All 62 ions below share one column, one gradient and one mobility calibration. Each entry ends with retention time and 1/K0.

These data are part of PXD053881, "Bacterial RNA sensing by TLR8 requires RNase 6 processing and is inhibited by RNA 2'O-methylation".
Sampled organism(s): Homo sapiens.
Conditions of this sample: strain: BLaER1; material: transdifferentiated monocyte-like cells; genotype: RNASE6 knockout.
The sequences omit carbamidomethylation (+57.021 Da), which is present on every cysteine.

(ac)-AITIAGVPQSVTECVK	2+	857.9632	71.3	1.062
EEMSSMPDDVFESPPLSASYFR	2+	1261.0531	85.4	1.272
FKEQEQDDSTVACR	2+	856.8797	9.6	1.040
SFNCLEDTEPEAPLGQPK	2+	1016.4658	58.1	1.138
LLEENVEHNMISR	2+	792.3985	39.0	1.094
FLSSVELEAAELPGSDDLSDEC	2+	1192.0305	85.2	1.246
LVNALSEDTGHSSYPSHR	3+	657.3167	21.6	0.898
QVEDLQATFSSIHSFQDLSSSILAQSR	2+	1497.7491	88.3	1.437
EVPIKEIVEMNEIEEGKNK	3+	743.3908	60.8	0.991
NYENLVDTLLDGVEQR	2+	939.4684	89.6	1.111
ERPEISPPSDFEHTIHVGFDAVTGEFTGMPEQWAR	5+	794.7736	86.8	0.898
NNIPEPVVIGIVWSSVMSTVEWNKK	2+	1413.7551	95.2	1.543
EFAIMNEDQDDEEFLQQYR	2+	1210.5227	78.6	1.246
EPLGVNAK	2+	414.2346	18.9	0.741
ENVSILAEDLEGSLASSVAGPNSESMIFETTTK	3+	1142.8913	92.1	1.150
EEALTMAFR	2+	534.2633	50.9	0.851
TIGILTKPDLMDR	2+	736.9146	58.0	1.022
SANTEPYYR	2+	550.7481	12.5	0.883
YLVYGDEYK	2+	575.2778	35.6	0.898
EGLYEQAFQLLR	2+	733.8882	84.1	0.990
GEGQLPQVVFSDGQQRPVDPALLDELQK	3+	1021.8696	80.5	1.059
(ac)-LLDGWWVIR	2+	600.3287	94.4	0.891
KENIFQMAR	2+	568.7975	28.1	0.864
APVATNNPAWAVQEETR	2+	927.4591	46.8	1.101
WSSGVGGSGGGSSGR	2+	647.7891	10.0	0.891
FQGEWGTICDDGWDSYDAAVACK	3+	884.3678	78.6	1.039
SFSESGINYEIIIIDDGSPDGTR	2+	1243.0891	82.7	1.273
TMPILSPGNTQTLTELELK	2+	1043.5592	81.7	1.204
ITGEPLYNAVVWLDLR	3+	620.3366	90.2	0.870
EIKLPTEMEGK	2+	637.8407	37.4	0.939
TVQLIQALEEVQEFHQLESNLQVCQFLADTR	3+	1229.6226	94.0	1.146
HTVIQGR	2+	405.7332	7.2	0.797
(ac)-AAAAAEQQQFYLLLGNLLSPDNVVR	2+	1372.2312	95.4	1.427
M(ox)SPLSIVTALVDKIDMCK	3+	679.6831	92.8	0.834
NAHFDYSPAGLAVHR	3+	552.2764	37.7	0.867
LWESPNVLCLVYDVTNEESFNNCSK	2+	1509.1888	93.5	1.424
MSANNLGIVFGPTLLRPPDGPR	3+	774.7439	82.1	1.038
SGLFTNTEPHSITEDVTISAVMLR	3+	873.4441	82.8	0.975
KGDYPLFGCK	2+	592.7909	28.8	0.926
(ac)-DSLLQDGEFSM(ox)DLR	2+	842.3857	73.9	1.054
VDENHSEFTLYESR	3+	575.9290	37.4	0.807
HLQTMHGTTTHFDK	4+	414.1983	7.9	0.761
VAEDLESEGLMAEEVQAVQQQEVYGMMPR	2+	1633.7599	87.4	1.469
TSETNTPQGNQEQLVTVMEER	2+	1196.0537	57.5	1.227
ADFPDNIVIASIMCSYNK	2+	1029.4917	89.2	1.179
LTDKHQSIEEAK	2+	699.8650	6.3	0.978
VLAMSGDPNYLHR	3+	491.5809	38.3	0.791
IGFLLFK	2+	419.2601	78.3	0.751
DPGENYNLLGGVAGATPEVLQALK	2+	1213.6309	89.5	1.283
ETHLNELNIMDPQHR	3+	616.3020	43.0	0.885
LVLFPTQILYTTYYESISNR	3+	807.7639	93.3	1.020
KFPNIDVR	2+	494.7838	31.8	0.853
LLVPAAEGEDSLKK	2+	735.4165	35.7	1.057
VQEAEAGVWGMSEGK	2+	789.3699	44.1	1.008
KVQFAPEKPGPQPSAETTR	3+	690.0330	18.9	0.864
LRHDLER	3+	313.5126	3.2	0.694
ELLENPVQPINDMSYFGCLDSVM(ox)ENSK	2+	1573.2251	86.4	1.450
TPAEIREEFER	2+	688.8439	28.9	0.971
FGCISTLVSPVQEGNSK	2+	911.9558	63.5	1.074
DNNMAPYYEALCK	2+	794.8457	60.3	1.009
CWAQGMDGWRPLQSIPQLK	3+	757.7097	79.1	0.900
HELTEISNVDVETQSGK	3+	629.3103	36.5	0.872